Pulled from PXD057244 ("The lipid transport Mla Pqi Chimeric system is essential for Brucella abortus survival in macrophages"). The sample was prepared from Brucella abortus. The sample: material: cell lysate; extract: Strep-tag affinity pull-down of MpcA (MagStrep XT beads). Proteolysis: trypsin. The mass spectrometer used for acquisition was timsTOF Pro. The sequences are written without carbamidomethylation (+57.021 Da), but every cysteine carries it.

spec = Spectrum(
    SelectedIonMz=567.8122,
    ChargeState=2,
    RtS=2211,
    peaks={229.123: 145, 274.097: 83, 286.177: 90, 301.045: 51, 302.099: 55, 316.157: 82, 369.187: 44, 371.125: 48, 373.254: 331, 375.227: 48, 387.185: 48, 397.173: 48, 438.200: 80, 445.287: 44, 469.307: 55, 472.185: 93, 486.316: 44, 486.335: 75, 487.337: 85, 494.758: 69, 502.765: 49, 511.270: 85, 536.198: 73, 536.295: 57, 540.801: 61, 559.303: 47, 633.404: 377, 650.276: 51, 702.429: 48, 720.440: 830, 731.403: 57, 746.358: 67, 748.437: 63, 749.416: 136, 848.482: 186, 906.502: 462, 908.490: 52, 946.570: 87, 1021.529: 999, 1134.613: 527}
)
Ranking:
  LN[Deamidated]GESFIVVR, probability 0.99
Modified residues: deamidation on N2; Molecular formula: C51H83N13O16; Share of listed intensity explained: 67%; Bond coverage: 6 of 9; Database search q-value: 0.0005; Protein: Large ribosomal subunit protein bL9 (rplI, Q57ER5); Precursor neutral mass: 1133.610 Da; Residues whose order the peaks leave open: G3-E4, V8-R10
Peak annotations:
302.099: internal N[Deamidated]GE
373.254: y3
397.173: b4-H2O
469.307: y4-NH3
486.335: y4
502.765: y9-NH3 2+
511.270: y9 2+
559.303: prec-NH3 2+
633.404: y5
702.429: y6-H2O
720.440: y6
906.502: y8
1021.529: y9
1134.613: prec